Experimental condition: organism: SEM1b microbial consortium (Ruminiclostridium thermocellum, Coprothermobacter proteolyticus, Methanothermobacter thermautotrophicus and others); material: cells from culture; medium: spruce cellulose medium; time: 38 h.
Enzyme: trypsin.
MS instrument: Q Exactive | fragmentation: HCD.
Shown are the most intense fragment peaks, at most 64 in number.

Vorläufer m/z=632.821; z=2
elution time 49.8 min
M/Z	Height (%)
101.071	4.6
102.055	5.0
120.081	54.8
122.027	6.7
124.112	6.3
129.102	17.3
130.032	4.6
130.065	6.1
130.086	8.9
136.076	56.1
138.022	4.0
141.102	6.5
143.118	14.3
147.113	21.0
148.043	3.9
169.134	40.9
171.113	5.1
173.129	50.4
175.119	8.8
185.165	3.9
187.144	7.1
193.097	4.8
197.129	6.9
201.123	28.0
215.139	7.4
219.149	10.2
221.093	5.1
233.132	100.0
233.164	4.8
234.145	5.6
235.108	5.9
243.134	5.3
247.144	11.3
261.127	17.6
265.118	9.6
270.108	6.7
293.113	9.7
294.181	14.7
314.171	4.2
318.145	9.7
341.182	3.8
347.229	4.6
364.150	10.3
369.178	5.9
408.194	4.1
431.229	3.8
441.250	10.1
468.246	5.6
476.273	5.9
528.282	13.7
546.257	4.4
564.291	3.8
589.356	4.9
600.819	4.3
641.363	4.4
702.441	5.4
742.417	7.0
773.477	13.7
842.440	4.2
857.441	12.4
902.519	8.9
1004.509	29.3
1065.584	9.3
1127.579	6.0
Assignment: M[Oxidation]IFDTISFFK (prob. 99%)
Modified residues: oxidation on M1
Formula: C61H89N11O16S
Calculated monoisotopic mass: 1263.6209 Da
Share of listed intensity explained: 43%
Cleavages seen: 8 of 9
Neutral mass: 1263.627 Da
Order taken from the database: M1-I2
Fragment annotation: imm(F) = 120.08, y1-H2O = 129.10, y1-NH3 = 130.09, y1 = 147.11, b2-CH4SO = 197.13, a2 = 233.13, b2 = 261.13, y2 = 294.18, FDT internal = 364.15, b3 = 408.19, y3 = 441.25, y4 = 528.28, precursor-CH4SO^2 = 600.82, y5 = 641.36, y6 = 742.42, y7 = 857.44, y8 = 1004.51